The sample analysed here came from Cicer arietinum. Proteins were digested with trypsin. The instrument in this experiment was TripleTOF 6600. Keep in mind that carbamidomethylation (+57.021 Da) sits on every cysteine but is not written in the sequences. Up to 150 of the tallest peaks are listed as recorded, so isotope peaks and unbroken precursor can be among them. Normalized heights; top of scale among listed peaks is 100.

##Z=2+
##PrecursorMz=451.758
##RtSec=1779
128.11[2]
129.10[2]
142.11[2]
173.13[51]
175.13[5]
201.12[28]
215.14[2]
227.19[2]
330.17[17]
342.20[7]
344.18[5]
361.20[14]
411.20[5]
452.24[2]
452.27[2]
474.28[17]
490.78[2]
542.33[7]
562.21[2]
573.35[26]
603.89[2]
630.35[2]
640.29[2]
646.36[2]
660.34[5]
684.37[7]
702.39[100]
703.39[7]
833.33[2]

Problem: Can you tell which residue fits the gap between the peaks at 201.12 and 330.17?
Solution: Gap of 129.05 observed, consistent with residue mass 129.04 for glutamate (E).

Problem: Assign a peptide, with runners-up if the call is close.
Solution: SLEVIWR (confidence 0.90)

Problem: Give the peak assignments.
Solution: [(361.20, "y2"), (474.28, "y3"), (573.35, "y4"), (702.39, "y5"), (201.12, "b2"), (330.17, "b3"), (173.13, "a2"), (342.20, "int LEV"), (703.39, "y5+i")]

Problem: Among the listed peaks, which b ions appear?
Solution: b2 and b3.

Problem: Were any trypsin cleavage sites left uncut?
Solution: None were missed.